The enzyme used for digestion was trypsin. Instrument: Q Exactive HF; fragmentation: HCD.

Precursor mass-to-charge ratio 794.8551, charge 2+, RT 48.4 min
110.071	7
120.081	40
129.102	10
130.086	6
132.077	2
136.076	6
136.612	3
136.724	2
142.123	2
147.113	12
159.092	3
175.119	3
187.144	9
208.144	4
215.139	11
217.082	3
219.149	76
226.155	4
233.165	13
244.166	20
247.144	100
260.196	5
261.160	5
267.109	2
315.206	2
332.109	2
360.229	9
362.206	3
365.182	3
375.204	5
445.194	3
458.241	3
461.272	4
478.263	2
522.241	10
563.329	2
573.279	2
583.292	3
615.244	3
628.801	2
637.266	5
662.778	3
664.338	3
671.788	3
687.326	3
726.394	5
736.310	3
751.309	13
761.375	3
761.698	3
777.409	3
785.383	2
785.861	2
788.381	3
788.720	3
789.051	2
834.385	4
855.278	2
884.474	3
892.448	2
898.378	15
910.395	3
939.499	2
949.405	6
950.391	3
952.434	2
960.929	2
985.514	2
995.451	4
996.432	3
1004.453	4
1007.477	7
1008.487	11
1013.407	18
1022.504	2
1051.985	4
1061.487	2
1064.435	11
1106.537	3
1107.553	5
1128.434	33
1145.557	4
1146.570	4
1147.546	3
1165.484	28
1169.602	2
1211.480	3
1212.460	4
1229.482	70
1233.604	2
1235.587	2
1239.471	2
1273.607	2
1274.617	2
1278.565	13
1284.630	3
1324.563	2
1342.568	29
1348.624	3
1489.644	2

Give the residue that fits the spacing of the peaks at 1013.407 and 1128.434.
The residue matching the gap of 115.027 is aspartate (D), residue mass 115.027.

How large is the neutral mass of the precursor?
The value is 1587.696 Da, the product of (m/z − 1.00728) and 2.

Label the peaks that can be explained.
m/z 147.113: y1
m/z 244.166: y2
m/z 375.204: y3
m/z 522.241: y4
m/z 637.266: y5
m/z 751.309: y6
m/z 898.378: y7
m/z 1013.407: y8
m/z 1128.434: y9
m/z 1229.482: y10
m/z 615.244: y10²⁺
m/z 1342.568: y11
m/z 671.788: y11²⁺
m/z 1489.644: y12
m/z 247.144: b2
m/z 360.229: b3
m/z 461.272: b4
m/z 952.434: b8
m/z 129.102: y1-H2O
m/z 130.086: y1-NH3
m/z 226.155: y2-H2O
m/z 458.241: y4-CH4SO
m/z 834.385: y7-CH4SO
m/z 949.405: y8-CH4SO
m/z 1064.435: y9-CH4SO
m/z 1165.484: y10-CH4SO
m/z 1211.480: y10-H2O
m/z 1212.460: y10-NH3
m/z 1278.565: y11-CH4SO
m/z 1324.563: y11-H2O
m/z 662.778: y11-H2O²⁺
m/z 736.310: y12-H2O²⁺
m/z 219.149: a2
m/z 187.144: IT-CO internal
m/z 215.139: IT internal
m/z 217.082: TD internal
m/z 233.165: FI-CO internal
m/z 261.160: FI internal
m/z 332.109: TDD internal
m/z 362.206: FIT internal
m/z 445.194: ITDD internal
m/z 120.081: immonium F

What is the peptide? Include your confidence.
1. VFITDDFNDM(+15.99)MPK: 95%

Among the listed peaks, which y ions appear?
y1, y2, y3, y4, y5, y6, y7, y8, y9, y10, y11 and y12.